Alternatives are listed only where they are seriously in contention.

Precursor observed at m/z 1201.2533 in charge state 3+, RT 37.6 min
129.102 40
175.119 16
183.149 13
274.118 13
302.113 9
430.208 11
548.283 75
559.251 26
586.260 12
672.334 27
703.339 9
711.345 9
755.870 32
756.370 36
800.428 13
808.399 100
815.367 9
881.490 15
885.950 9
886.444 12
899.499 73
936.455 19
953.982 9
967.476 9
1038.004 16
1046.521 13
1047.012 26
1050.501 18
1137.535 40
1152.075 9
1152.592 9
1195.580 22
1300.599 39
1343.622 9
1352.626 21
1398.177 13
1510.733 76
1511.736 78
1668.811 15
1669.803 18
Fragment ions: 175.119 = y1, 548.283 = y4, 711.345 = y5, 808.399 = y6, 936.455 = y7, 1050.501 = y8, 1137.535 = y9, 1300.599 = y10, 1510.733 = y12, 755.870 = y12²⁺, 1668.811 = y14, 302.113 = b2, 430.208 = b3, 559.251 = b4, 672.334 = b5, 800.428 = b6, 899.499 = b7, 885.950 = b15²⁺, 967.476 = b16²⁺, 1343.622 = y23-NH3²⁺, 881.490 = b7-H2O, 1038.004 = b18-NH3²⁺, 274.118 = a2, 1195.580 = precursor-NH3³⁺, 586.260 = internal-PSSWQ, 703.339 = internal-PIYSNQ, 756.370 = y12²⁺ iso1, 886.444 = b15²⁺ iso1, 1511.736 = y12 iso1, 1669.803 = y14 iso1
Best hit: DWKEIKVPSSWQTQGYGTPIYSNQPYPFER [99%]
PTMs: none
Calculated monoisotopic mass: 3600.7314 Da
Error: +1.9 ppm
Cleavages seen: 17 of 29
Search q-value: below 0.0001
Protein's organism: Akkermansia muciniphila
Residues the ladder does not order: D1-W2, P8-G15, G17-T18, P19-I20, P27-E29

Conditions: Organism: Akkermansia muciniphila ATCC BAA-835. Sample details: strain: MucT (ATCC BAA-835); material: cells; medium: basal medium; treatment: vehicle control; time: 21 h. Proteolysis: trypsin. Peptides were fragmented with HCD and the spectra were recorded on Orbitrap Exploris 480.